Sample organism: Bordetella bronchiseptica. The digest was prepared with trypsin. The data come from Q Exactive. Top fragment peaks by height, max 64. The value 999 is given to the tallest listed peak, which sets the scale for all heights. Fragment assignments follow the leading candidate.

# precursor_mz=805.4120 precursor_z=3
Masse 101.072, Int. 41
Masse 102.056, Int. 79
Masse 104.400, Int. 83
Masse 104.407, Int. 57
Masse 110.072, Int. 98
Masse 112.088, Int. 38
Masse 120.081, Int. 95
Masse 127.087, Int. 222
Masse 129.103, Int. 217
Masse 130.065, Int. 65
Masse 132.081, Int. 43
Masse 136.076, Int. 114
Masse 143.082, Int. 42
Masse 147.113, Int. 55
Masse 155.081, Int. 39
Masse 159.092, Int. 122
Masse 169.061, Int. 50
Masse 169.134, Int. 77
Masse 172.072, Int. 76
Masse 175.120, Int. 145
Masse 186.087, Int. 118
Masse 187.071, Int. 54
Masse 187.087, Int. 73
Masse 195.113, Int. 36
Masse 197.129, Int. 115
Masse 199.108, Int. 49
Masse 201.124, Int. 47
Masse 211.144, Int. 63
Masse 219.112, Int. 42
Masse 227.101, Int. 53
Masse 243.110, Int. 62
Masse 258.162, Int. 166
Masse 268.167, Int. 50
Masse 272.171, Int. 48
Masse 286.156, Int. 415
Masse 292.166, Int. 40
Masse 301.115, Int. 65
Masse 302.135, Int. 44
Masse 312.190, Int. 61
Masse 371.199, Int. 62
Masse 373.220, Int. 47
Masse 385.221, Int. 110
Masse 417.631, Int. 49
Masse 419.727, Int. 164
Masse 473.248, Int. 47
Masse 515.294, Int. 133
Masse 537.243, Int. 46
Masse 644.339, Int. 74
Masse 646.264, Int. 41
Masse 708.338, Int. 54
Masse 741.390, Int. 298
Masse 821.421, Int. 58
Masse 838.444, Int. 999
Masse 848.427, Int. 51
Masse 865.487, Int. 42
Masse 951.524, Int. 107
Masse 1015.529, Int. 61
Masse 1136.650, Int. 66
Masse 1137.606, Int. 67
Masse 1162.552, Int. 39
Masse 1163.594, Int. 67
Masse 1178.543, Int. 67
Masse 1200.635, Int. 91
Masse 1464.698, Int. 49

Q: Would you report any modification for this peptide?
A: No, none to report.

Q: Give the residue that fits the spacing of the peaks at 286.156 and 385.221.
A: The observed gap, 99.065, agrees with the residue mass of valine (V), 99.068.

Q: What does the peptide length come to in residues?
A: A total of 22 residues.

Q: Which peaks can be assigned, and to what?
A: E immonium at 102.056 | R-NH3 immonium at 112.088 | Y immonium at 136.076 | AA internal at 143.082 | W immonium at 159.092 | GE-H2O internal at 169.061 | NG internal at 172.072 | y(1) at 175.120 | AN internal at 186.087 | GE internal at 187.071 | PP internal at 195.113 | TP internal at 199.108 | LP internal at 211.144 | PE internal at 227.101 | ANG internal at 243.110 | a(2) at 258.162 | y(2) at 272.171 | b(2) at 286.156 | YK internal at 292.166 | NGE internal at 301.115 | y(7)++ at 371.199 | y(3) at 373.220 | b(3) at 385.221 | y(8)++ at 419.727 | y(5) at 515.294 | y(6) at 644.339 | y(7) at 741.390 | y(8)-NH3 at 821.421 | y(8) at 838.444 | b(7) at 848.427 | y(9) at 951.524 | y(11) at 1137.606 | b(10) at 1163.594

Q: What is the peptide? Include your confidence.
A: VWVYKGDMLANGELPPEAATPR
Reliability: 99%

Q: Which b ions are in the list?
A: b2, b3, b7 and b10.

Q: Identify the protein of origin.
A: Small ribosomal subunit protein uS3 (rpsC, Q7WRB9), residues 200 to 221.

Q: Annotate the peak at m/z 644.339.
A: m/z 644.339, ion y(6), the last 6 residues (EAATPR), charge 1+.

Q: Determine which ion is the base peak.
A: The annotation at m/z 838.444 is y(8), which stands for the last 8 residues (PPEAATPR), charge 1+.